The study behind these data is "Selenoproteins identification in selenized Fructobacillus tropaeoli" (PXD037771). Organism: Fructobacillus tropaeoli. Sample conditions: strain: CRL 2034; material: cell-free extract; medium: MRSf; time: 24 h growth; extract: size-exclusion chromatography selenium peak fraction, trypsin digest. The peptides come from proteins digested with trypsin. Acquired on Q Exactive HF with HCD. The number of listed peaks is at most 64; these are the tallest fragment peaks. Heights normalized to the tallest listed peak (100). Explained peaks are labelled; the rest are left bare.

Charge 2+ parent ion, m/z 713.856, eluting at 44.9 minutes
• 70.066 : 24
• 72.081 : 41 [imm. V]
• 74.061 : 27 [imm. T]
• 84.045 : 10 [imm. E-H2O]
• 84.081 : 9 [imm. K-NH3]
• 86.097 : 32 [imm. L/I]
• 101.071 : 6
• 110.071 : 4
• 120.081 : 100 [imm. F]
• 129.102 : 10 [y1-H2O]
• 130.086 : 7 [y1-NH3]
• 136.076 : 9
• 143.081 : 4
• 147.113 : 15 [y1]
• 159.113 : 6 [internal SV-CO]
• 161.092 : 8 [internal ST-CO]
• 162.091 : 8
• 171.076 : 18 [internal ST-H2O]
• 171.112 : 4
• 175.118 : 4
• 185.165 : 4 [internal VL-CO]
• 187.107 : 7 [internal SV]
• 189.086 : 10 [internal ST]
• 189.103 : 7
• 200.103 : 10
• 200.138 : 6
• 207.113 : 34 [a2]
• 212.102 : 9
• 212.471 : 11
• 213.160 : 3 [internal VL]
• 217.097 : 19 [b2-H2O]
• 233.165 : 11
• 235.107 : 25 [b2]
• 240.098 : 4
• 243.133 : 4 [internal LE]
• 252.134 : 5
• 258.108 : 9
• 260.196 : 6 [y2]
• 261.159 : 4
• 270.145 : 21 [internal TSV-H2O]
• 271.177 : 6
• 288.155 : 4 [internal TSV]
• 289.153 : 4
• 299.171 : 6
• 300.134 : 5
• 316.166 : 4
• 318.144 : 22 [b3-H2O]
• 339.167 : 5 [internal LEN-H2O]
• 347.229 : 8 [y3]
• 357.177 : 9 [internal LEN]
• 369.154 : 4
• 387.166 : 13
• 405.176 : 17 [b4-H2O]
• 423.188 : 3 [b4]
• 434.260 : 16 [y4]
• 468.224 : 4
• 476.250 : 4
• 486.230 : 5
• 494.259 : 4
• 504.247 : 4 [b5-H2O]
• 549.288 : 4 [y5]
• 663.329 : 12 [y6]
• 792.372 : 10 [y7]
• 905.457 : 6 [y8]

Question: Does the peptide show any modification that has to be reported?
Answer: No, none.

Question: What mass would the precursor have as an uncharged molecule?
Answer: Multiplying (m/z − 1.00728) by 2 gives a neutral mass of 1425.697 Da.

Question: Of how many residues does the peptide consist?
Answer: 13 residues long.

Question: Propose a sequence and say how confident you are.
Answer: FSTSVLENDSSLK
Assignment confidence: very high, 99%